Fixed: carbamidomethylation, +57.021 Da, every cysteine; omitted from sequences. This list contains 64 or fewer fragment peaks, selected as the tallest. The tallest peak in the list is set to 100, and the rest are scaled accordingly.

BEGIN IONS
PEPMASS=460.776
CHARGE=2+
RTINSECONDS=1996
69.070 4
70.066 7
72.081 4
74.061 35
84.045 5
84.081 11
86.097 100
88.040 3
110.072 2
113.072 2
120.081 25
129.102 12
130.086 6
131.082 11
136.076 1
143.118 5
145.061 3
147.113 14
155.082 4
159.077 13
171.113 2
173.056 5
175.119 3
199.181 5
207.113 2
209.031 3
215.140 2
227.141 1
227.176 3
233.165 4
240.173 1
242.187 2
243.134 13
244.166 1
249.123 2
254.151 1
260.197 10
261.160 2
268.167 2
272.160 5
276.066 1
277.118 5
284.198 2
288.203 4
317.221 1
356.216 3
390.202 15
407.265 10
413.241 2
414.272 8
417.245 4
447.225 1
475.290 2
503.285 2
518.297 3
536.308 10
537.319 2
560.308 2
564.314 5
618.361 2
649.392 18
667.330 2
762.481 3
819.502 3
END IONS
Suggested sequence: TGIIQ[Deamidated]FIK [99%]
PTMs: deamidation on Q5 | Elemental formula: C44H73N9O12 | Calculated mass: 919.5379 Da | Explained intensity: 80% | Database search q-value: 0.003 | Species: Trichuris suis | Measured neutral mass: 919.537 Da
Assignments: 147.113 [y(1)], 260.197 [y(2)], 407.265 [y(3)], 536.308 [y(4)], 649.392 [y(5)], 762.481 [y(6)], 819.502 [y(7)], 159.077 [b(2)], 272.160 [b(3)], 129.102 [y(1)-H2O], 130.086 [y(1)-NH3], 242.187 [y(2)-H2O], 518.297 [y(4)-H2O], 254.151 [b(3)-H2O], 74.061 [a(1)], 131.082 [a(2)], 244.166 [a(3)], 143.118 [int GI-CO], 171.113 [int GI], 199.181 [int II-CO], 215.140 [int IQ[Deamidated]-CO], 227.176 [int II], 233.165 [int FI-CO], 243.134 [int IQ[Deamidated]], 249.123 [int Q[Deamidated]F-CO], 261.160 [int FI], 277.118 [int Q[Deamidated]F], 284.198 [int GII], 356.216 [int IIQ[Deamidated]], 390.202 [int IQ[Deamidated]F], 413.241 [int GIIQ[Deamidated]], 503.285 [int IIQ[Deamidated]F], 84.081 [imm K-NH3], 86.097 [imm L/I], 120.081 [imm F]

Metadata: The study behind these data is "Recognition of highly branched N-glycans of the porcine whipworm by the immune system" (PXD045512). Derived from Trichuris suis. The study characterises N-glycans of the porcine whipworm Trichuris suis and tests their recognition by lectins, C-reactive protein and infected pig sera using a natural glycan microarray. The deposited LC-MS/MS run is a proteomic identification of a selected SDS-PAGE gel band from worm material. The digestion used trypsin. The instrument was Q Exactive.